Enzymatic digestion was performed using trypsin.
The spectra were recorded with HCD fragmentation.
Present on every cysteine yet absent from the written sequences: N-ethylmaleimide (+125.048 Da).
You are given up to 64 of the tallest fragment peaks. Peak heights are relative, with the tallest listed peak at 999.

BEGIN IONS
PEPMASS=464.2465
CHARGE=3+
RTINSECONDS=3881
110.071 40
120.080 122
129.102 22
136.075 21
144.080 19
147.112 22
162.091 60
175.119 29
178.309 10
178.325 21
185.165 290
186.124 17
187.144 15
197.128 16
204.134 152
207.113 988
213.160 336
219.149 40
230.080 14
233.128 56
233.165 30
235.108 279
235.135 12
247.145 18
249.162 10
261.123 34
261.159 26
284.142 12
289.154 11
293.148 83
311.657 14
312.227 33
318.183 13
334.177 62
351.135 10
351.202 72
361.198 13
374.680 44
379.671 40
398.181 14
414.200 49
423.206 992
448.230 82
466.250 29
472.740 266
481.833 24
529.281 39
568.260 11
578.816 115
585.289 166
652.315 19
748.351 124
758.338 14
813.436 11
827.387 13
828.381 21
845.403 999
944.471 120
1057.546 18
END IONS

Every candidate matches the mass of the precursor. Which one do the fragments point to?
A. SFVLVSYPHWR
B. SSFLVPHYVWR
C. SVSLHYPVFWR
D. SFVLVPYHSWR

SFVLVPYHSWR, candidate D.

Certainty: 0.99
Ions assigned:
110.071	H immonium
120.080	F immonium
136.075	Y immonium
175.119	y1
185.165	internal-VL-28
197.128	internal-VP
207.113	a2
213.160	internal-VL
219.149	internal-FV-28
233.128	internal-PY-28
235.108	b2
247.145	internal-FV
261.123	internal-PY
284.142	y4-18^2
293.148	y4^2
312.227	internal-VLV
334.177	b3
361.198	y2
374.680	y5^2
398.181	internal-PYH
414.200	y6-18^2
423.206	y6^2
448.230	y3
472.740	y7^2
529.281	y8^2
568.260	y4-17
578.816	y9^2
585.289	y4
748.351	y5
827.387	y6-18
828.381	y6-17
845.403	y6
944.471	y7